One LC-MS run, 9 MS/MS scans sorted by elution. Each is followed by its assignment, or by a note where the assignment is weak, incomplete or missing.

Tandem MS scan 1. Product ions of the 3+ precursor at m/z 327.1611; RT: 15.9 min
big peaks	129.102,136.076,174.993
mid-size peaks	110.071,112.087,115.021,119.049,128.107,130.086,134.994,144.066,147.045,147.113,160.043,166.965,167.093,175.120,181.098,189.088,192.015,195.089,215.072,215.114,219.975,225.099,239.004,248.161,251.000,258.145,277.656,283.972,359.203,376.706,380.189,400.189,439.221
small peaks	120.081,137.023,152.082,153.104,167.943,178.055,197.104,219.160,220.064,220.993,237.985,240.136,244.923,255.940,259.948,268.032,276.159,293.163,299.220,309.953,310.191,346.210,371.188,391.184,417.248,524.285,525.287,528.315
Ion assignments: imm. H = 110.071, y1-H2O = 129.102, y1-NH3 = 130.086, imm. Y = 136.076, y1 = 147.113, y2-NH3 = 258.145, y3 = 346.210, y7-NH3++ = 400.189, y5-CH4SO = 528.315
Sequence: YSHM(ox)VAQK
Reliability: likely
Neutral mass: 978.461 Da

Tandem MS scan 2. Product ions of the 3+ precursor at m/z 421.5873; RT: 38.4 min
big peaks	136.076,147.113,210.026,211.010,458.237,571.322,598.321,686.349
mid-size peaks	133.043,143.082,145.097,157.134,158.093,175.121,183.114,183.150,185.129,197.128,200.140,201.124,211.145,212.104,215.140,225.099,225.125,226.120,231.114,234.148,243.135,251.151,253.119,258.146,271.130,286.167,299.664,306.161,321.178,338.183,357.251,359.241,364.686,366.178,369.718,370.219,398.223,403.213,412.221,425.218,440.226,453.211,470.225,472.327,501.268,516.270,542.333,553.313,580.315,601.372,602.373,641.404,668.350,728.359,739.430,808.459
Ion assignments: b2 = 143.082, y1 = 147.113, y2-H2O = 258.146, y5++ = 299.664, y4 = 501.268, y5-H2O = 580.315, y5 = 598.321, y7 = 808.459
Sequence: AAIAKPLPPQEK
Reliability: very likely
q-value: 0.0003; From protein: BRO1 domain-containing protein (A0A8R1WH06); Neutral mass: 1261.740 Da

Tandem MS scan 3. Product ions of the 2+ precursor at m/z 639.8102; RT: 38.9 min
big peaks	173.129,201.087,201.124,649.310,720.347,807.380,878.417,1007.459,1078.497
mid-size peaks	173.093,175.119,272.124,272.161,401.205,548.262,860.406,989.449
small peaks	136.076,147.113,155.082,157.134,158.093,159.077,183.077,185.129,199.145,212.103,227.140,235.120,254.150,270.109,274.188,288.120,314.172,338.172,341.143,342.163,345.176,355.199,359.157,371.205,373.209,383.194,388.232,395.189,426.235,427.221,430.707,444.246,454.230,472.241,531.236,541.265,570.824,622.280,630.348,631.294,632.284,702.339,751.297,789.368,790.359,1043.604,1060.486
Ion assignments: AT-H2O internal = 155.082, LA-CO internal = 157.134, y1-NH3 = 158.093, AS internal = 159.077, AT internal = 173.093, a2 = 173.129, y1 = 175.119, AE-H2O internal = 183.077, LA internal = 185.129, AE internal = 201.087, b2 = 201.124, b3-H2O = 254.150, EAS-H2O internal = 270.109, AEA internal = 272.124, b3 = 272.161, y2 = 274.188, EAS internal = 288.120, LAE internal = 314.172, AEAS internal = 359.157, y3-NH3 = 371.205, a4 = 373.209, b4-H2O = 383.194, y3 = 388.232, y7-H2O++ = 395.189, b4 = 401.205, y8-H2O++ = 430.707, a5 = 444.246, b5-H2O = 454.230, b5 = 472.241, y4-NH3 = 531.236, b6-H2O = 541.265, y4 = 548.262, precursor-NH3++ = 631.294, y5-NH3 = 632.284, y5 = 649.310, y6-H2O = 702.339, y6 = 720.347, y7-H2O = 789.368, y7-NH3 = 790.359, y7 = 807.380, y8-H2O = 860.406, y8 = 878.417, y9-H2O = 989.449, y9 = 1007.459, y10-H2O = 1060.486, y10 = 1078.497
Sequence: SLAEASATC(cam)NVR
Reliability: near certain
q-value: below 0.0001; From protein: alanine transaminase (A0A8R2LY49); Neutral mass: 1277.606 Da

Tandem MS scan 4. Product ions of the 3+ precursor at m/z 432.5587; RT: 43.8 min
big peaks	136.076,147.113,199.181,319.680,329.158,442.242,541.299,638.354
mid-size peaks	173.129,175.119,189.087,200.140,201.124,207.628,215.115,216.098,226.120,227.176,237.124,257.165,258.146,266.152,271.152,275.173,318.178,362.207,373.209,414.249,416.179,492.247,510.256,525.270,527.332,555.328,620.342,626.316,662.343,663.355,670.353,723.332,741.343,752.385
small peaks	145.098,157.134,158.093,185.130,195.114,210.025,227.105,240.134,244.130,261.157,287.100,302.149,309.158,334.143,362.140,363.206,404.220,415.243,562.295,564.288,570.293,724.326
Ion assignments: imm. Y = 136.076, y1 = 147.113, II-CO internal = 199.181, SQ internal = 216.098, II internal = 227.176, y2-NH3 = 258.146, y2 = 275.173, b3 = 329.158, y3 = 362.207, a4 = 414.249, b4 = 442.242, y4 = 525.270, a5 = 527.332, b5 = 555.328, y5 = 626.316, b6 = 670.353, y6-H2O = 723.332, y6-NH3 = 724.326, y6 = 741.343
Sequence: RGDIIDTYSQK
Reliability: near certain
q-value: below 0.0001; Neutral mass: 1294.654 Da

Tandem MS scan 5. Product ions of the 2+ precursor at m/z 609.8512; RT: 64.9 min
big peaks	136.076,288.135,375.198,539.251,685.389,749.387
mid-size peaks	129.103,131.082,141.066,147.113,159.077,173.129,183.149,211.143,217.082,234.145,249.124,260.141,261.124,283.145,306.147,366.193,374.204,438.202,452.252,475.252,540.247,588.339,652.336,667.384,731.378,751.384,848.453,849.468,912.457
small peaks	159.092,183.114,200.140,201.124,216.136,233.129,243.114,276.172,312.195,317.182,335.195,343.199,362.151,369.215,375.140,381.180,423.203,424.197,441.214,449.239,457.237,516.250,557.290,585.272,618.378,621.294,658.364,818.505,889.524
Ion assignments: y1-H2O = 129.103, y1 = 147.113, a2 = 173.129, b2-H2O = 183.114, b2 = 201.124, y3-H2O = 317.182, y3 = 335.195, y6 = 618.378, y8 = 818.505, y9 = 889.524
Sequence: LSEATVAVISTK
Reliability: very likely
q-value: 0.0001; Neutral mass: 1217.688 Da
Probable second peptide in the scan: GTFYPLTGM(ox)SK, charge 2, m/z 609.30; its peaks: b2 = 159.077, y2 = 234.145, b3 = 306.147, y3 = 381.180, y4 = 438.202, y5 = 539.251, y6 = 652.336, y7 = 749.387, y8 = 912.457

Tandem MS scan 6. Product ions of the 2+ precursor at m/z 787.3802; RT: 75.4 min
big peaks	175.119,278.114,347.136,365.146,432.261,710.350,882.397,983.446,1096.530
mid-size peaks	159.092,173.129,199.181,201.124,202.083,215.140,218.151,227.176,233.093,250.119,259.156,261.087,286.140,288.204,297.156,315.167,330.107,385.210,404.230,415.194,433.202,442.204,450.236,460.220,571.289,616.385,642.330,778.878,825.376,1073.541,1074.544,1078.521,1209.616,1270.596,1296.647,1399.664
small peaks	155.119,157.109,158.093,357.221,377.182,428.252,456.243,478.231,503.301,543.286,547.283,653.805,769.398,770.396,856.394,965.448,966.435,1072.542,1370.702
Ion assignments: y1-H2O = 157.109, y1-NH3 = 158.093, y1 = 175.119, y3 = 377.182, precursor-NH3++ = 778.878, b6 = 856.394, y10 = 1270.596, b11 = 1399.664
Sequence: RFPYYEIVESDR
Reliability: very likely
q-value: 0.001; From protein: Hypoxia up-regulated protein 1 (101746297, A0A1L6UW57); Neutral mass: 1572.746 Da

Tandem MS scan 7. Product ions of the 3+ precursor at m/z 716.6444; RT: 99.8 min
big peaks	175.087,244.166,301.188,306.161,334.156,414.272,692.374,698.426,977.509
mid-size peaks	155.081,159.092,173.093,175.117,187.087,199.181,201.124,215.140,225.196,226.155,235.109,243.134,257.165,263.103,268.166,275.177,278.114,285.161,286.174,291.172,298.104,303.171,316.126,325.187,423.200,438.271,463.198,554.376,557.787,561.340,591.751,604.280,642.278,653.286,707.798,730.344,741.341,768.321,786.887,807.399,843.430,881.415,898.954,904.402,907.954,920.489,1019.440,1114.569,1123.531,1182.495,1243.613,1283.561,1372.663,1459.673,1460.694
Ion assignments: imm. W = 159.092, a2 = 173.093, y1 = 175.117, b3-H2O = 298.104, y9++ = 591.751, y5 = 604.280, y10++ = 642.278, y11++ = 707.798, y6 = 741.341, y7 = 904.402, y8 = 1019.440, y9 = 1182.495, y10 = 1283.561
Sequence: EADFLSAMTYDYHGGWER
Reliability: very likely
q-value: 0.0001; From protein: Chitinase-related protein 1 (BmChiR1, Q9BLI6); Neutral mass: 2146.911 Da
Probable second peptide in the scan: FWEIISEEHGIDPTGVYR, charge 3, m/z 716.69; its peaks: b2 = 334.156, b3 = 463.198, y6 = 692.374, y7 = 807.399, y8 = 920.489, y9 = 977.509, y10 = 1114.569, y11 = 1243.613, y13 = 1459.673

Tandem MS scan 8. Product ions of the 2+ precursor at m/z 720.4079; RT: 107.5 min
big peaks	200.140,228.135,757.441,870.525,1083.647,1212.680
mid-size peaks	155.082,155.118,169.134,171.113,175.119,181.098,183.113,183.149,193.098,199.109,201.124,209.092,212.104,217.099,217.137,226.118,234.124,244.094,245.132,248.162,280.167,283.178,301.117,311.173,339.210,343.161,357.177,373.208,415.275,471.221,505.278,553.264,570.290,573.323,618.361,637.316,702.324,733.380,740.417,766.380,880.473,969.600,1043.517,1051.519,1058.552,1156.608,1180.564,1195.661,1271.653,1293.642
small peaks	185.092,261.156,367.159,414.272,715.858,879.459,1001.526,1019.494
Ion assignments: y1 = 175.119, a2 = 200.140, LM-CO internal = 217.137, PQ internal = 226.118, b2 = 228.135, EN internal = 244.094, LM internal = 245.132, ENV internal = 343.161, b3 = 357.177, b4 = 471.221, b5-NH3 = 553.264, b5 = 570.290, y6-NH3 = 740.417, y6 = 757.441, y7 = 870.525, y8 = 969.600, y9 = 1083.647, y10-NH3 = 1195.661, y10 = 1212.680
Sequence: NIENVLPQLMIR
Reliability: near certain
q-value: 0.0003; From protein: Uncharacterized protein (A0A8R2HTL0); Neutral mass: 1438.801 Da
Probable second peptide in the scan: NFELNIHLEGNFDLTGATR, charge 3, m/z 721.03; its peaks: y5 = 505.278, y6 = 618.361, y10 = 1051.519, y11 = 1180.564, y12 = 1293.642

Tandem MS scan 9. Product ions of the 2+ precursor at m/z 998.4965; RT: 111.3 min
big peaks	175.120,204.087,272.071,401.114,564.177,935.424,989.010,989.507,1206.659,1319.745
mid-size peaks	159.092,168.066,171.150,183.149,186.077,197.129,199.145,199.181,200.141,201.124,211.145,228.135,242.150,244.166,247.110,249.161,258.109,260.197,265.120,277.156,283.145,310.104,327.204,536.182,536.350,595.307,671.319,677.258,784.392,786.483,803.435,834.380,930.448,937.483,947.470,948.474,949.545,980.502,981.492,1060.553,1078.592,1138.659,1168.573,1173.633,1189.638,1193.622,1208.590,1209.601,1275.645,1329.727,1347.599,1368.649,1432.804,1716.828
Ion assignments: y2 = 260.197, b2 = 272.071, b3 = 401.114, a4 = 536.182, y4 = 536.350, b4 = 564.177, y9-NH3++ = 595.307, b5 = 677.258, y6 = 786.483, y7 = 949.545, precursor-H2O++ = 989.507, y8 = 1078.592, y9-NH3 = 1189.638, y9 = 1206.659, y10 = 1319.745, y11 = 1432.804
Sequence: (pyro)-QC(cam)EYLIQEYHIYLLK
Reliability: near certain
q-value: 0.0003; From protein: Aspartate aminotransferase (A0A8R1WID8); Neutral mass: 1994.978 Da

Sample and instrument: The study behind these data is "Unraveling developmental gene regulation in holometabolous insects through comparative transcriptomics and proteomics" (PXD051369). organism=Bombyx mori. Conditions of this sample: material: whole animal; time: pupa, day 3 post-pupation; stage: pupa. The proteins had been digested by trypsin. Tandem mass spectra were obtained on Orbitrap Exploris 480 by means of HCD fragmentation.